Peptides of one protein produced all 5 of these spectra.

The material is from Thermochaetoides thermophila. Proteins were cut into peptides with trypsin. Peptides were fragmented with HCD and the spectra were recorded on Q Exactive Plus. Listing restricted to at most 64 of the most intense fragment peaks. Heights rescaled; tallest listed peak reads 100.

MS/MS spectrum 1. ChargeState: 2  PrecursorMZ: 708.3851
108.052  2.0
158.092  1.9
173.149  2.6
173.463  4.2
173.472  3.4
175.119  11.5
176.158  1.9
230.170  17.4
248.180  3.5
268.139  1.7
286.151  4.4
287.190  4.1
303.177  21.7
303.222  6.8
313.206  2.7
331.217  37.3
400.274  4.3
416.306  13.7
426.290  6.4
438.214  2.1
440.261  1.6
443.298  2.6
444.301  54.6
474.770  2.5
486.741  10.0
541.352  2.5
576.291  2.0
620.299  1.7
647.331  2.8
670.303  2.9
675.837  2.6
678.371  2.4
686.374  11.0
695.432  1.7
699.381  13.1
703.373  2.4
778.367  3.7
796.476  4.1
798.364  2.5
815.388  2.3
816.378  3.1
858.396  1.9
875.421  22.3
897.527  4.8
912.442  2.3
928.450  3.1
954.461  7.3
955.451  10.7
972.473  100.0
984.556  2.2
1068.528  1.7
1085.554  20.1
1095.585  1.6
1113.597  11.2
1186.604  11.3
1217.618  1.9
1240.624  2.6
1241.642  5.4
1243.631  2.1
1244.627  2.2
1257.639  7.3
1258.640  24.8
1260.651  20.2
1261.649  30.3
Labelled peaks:
* 175.119 = y1 +R
* 303.177 = y2 +Q
* 620.299 = y5 +TSE
* 778.367 = y7 +GT
* 875.421 = y8 +P
* 438.214 = y8++
* 972.473 = y9 +P
* 486.741 = y9++
* 1085.554 = y10 +L
* 331.217 = b1 +[TMT6plex]-T
* 444.301 = b2 +L
* 541.352 = b3 +P
* 695.432 = b5 +PG
* 796.476 = b6 +T
* 897.527 = b7 +T
* 984.556 = b8 +S
* 1113.597 = b9 +E
* 158.092 = y1-NH3
* 286.151 = y2-NH3
* 858.396 = y8-NH3
* 954.461 = y9-H2O
* 955.451 = y9-NH3
* 1068.528 = y10-NH3
* 426.290 = b2-H2O
* 1095.585 = b9-H2O
* 303.222 = a1
* 416.306 = a2
* 699.381 = parent-H2O++
* 230.170 = tag ion
Candidate peptides:
- [TMT6plex]-TLPPGTTSEQR | secure

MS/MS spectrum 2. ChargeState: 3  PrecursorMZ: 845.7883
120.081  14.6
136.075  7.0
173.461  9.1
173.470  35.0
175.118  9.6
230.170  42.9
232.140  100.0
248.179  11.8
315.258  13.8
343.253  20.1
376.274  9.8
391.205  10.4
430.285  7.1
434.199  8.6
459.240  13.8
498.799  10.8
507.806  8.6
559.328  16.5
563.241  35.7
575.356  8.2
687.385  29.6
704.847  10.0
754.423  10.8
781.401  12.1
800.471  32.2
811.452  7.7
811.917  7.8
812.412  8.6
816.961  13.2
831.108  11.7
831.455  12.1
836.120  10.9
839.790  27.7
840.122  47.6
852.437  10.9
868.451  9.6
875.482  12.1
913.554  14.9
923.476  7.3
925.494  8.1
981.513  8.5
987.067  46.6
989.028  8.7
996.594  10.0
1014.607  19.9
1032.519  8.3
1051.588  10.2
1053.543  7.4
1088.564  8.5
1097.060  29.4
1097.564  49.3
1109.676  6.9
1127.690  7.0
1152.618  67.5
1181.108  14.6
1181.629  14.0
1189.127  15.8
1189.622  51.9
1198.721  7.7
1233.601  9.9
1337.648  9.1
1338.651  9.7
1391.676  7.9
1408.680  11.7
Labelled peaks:
* 175.118 = y1 +R
* 232.140 = y2 +G
* 434.199 = y4 +SD
* 563.241 = y5 +E
* 1337.648 = y10
* 1408.680 = y11 +A
* 704.847 = y11++
* 811.917 = y13++ +TI
* 868.451 = y14++ +L
* 989.028 = y16++ +QI
* 1053.543 = y17++ +E
* 1097.060 = y18++ +S
* 343.253 = b1 +[TMT6plex]-I
* 430.285 = b2 +S
* 559.328 = b3 +E
* 687.385 = b4 +Q
* 800.471 = b5 +I
* 913.554 = b6 +L
* 1014.607 = b7 +T
* 1127.690 = b8 +I
* 1198.721 = b9 +A
* 987.067 = b14++
* 1051.588 = b15++ +E
* 1152.618 = b17++ +SD
* 996.594 = b7-H2O
* 1109.676 = b8-H2O
* 315.258 = a1
* 839.790 = parent-H2O+++
* 840.122 = parent-NH3+++
* 230.170 = tag ion
* 812.412 = y13++ iso1
* 1097.564 = y18++ iso1
* 1338.651 = y10 iso1
Candidate peptides:
- [TMT6plex]-ISEQILTIASQSK[TMT6plex]DESDGR | secure

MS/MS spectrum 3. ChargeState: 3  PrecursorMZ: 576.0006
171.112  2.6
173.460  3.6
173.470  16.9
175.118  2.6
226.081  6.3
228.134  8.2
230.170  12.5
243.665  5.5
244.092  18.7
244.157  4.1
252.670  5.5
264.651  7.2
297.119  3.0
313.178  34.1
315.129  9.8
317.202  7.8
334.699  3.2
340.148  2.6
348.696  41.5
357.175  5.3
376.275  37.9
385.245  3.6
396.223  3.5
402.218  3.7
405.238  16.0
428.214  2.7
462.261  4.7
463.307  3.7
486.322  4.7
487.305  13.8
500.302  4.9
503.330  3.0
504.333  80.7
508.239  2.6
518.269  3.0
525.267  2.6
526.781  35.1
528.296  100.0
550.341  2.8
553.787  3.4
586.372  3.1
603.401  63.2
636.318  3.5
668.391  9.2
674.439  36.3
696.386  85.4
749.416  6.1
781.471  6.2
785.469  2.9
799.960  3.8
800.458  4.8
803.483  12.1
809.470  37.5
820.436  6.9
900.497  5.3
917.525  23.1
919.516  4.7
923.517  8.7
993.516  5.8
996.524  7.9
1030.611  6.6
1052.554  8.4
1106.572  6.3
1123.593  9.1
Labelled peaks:
* 376.275 = y1 +K[TMT6plex]
* 504.333 = y2 +Q
* 252.670 = y2++
* 603.401 = y3 +V
* 674.439 = y4 +A
* 803.483 = y5 +E
* 917.525 = y6 +N
* 1030.611 = y7 +L
* 317.202 = b1 +[TMT6plex]-S
* 528.296 = b3 +PN
* 696.386 = b5 +PA
* 809.470 = b6 +L
* 923.517 = b7 +N
* 1052.554 = b8 +E
* 1123.593 = b9 +A
* 486.322 = y2-H2O
* 487.305 = y2-NH3
* 244.157 = y2-NH3++
* 586.372 = y3-NH3
* 785.469 = y5-H2O
* 900.497 = y6-NH3
* 1106.572 = b9-NH3
* 500.302 = a3
* 668.391 = a5
* 781.471 = a6
* 171.112 = int. AV
* 226.081 = int. NE-H2O
* 228.134 = int. LN
* 244.092 = int. NE
* 297.119 = int. NEA-H2O
* 315.129 = int. NEA
* 357.175 = int. LNE
* 396.223 = int. NPAL
* 428.214 = int. ALNE
* 525.267 = int. PALNE
* 230.170 = tag ion
Candidate peptides:
- [TMT6plex]-SPNPALNEAVQK[TMT6plex] | secure

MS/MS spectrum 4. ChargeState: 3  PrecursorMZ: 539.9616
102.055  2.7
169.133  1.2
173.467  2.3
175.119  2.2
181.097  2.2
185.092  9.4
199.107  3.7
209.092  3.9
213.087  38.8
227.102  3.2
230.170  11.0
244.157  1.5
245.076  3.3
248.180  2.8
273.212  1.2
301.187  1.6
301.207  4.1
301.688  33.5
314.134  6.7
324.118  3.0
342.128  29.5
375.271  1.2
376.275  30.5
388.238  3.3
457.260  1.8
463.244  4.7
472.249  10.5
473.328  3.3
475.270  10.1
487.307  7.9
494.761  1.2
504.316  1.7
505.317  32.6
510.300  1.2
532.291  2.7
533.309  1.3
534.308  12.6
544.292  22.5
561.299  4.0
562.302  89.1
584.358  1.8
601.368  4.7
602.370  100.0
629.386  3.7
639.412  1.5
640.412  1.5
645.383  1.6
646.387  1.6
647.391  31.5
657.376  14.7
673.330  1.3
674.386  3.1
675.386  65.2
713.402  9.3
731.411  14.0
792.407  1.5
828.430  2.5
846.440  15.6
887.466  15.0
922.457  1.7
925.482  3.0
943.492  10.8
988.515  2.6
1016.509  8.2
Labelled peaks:
* 376.275 = y1 +K[TMT6plex]
* 505.317 = y2 +E
* 602.370 = y3 +P
* 301.688 = y3++
* 731.411 = y4 +E
* 846.440 = y5 +D
* 943.492 = y6 +P
* 472.249 = y6++
* 301.207 = b1 +[TMT6plex]-A
* 388.238 = b2 +S
* 475.270 = b3 +S
* 562.302 = b4 +S
* 675.386 = b5 +I
* 887.466 = b7 +PD
* 1016.509 = b8 +E
* 487.307 = y2-H2O
* 244.157 = y2-H2O++
* 584.358 = y3-H2O
* 713.402 = y4-H2O
* 828.430 = y5-H2O
* 925.482 = y6-H2O
* 463.244 = y6-H2O++
* 457.260 = b3-H2O
* 544.292 = b4-H2O
* 657.376 = b5-H2O
* 273.212 = a1
* 534.308 = a4
* 647.391 = a5
* 988.515 = a8
* 185.092 = int. PD-CO
* 199.107 = int. EP-CO
* 209.092 = int. EP-H2O
* 213.087 = int. PD
* 227.102 = int. EP
* 245.076 = int. DE
* 324.118 = int. PDE-H2O
* 342.128 = int. PDE
* 102.055 = imm E
* 230.170 = tag ion
Candidate peptides:
- [TMT6plex]-ASSSIPDEPEK[TMT6plex] | secure

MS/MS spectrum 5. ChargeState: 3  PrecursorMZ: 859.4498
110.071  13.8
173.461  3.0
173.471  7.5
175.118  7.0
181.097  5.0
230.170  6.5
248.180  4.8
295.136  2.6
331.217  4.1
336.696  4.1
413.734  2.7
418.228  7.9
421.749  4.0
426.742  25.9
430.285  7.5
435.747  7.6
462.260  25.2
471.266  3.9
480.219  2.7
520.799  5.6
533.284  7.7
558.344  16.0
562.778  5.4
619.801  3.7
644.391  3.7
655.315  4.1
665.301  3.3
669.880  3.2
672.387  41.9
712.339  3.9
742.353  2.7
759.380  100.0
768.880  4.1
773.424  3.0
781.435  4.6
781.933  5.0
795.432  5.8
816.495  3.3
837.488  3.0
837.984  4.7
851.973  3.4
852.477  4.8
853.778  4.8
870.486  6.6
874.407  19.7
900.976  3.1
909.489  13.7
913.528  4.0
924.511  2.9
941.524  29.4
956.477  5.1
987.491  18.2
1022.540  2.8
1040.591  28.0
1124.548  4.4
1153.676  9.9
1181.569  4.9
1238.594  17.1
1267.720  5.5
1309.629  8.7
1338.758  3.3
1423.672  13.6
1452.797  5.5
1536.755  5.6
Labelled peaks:
* 175.118 = y1 +R
* 533.284 = y4 +MVQ
* 759.380 = y6 +PE
* 874.407 = y7 +D
* 987.491 = y8 +L
* 1124.548 = y9 +H
* 562.778 = y9++
* 1181.569 = y10 +G
* 1238.594 = y11 +G
* 619.801 = y11++
* 1309.629 = y12 +A
* 655.315 = y12++
* 1423.672 = y13 +N
* 712.339 = y13++
* 1536.755 = y14 +I
* 768.880 = y14++
* 331.217 = b1 +[TMT6plex]-T
* 430.285 = b2 +V
* 558.344 = b3 +Q
* 672.387 = b4 +N
* 870.486 = b6 +PT
* 941.524 = b7 +A
* 1040.591 = b8 +V
* 1153.676 = b9 +I
* 1267.720 = b10 +N
* 1338.758 = b11 +A
* 1452.797 = b13 +GG
* 795.432 = b14++ +H
* 851.973 = b15++ +L
* 909.489 = b16++ +D
* 1022.540 = b18++ +PE
* 742.353 = y6-NH3
* 852.477 = b6-H2O
* 900.976 = b16-NH3++
* 644.391 = a4
* 913.528 = a7
* 853.778 = parent-NH3+++
* 110.071 = imm H
* 230.170 = tag ion
Candidate peptides:
- [TMT6plex]-TVQNPTAVINAGGHLDPEMVQR | secure

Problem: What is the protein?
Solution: MIF4G domain-containing protein (CTHT_0071550, G0SFP0, Chaetomium thermophilum).